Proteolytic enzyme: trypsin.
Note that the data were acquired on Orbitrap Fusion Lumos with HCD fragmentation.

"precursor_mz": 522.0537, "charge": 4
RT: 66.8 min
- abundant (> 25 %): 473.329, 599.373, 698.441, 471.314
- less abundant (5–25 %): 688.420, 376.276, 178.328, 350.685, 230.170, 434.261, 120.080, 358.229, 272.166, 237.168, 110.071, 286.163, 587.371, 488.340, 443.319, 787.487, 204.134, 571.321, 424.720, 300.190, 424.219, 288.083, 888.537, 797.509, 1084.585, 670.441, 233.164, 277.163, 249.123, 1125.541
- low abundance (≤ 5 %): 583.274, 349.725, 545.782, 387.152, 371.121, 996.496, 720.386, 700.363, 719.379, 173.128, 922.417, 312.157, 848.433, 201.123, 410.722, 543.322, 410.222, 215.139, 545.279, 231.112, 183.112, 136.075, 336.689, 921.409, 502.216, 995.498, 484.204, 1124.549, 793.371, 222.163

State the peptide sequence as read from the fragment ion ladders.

Precursor record: m/z 522.0537 | charge 4+ | neutral mass 2084.186 Da.

The y series is read from the C-terminus and starts from water plus a proton (19.018):
y1 376.276: +357.258 = K(+229.16)
y2 473.329: +97.053 = P
y3 587.371: +114.042 = N
y4 688.420: +101.049 = T
y5 787.487: +99.067 = V
y6 888.537: +101.050 = T
MH+ - last y ion: 1196.66 = an open gap

b ladder as read from the N-terminus, with a proton (1.007) as the base:
b? 358.229: +357.222 = a mass that would fit Q, or A + G, after taking off the terminal +229.16
b? 471.314: +113.085 = L/I
b? 599.373: +128.059 = Q
b? 698.441: +99.068 = V
b? 797.509: +99.068 = V
b? 1084.585: +287.076 = an open gap

b 1084.585 plus y 888.537 differs from the neutral mass plus two protons by 113.08 = L/I

What the steps support is <gap 357.222>LQVV<gap 287.076>LTVTNPK(tmt); they leave the rest open. L stands for leucine or isoleucine, which have the same mass.

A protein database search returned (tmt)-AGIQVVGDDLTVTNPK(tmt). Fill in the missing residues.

357.222 = (tmt)-AG (calculated 357.222)
287.076 = GDD (calculated 287.075)
Its calculated mass is 2084.188 Da, and the precursor gives 2084.186.

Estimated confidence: 99%
What each peak is:
- 473.329: y2
- 599.373: b4
- 698.441: b5
- 471.314: b3
- 688.420: y4
- 376.276: y1
- 230.170: intact tag
- 358.229: b2
- 237.168: y2^2
- 587.371: y3
- 443.319: a3
- 787.487: y5
- 288.083: internal GDD
- 888.537: y6
- 797.509: b6
- 1084.585: b9
- 670.441: a5
- 387.152: internal VGDD
- 173.128: internal TV-CO
- 201.123: internal TV
- 215.139: internal LT
- 183.112: internal TV-H2O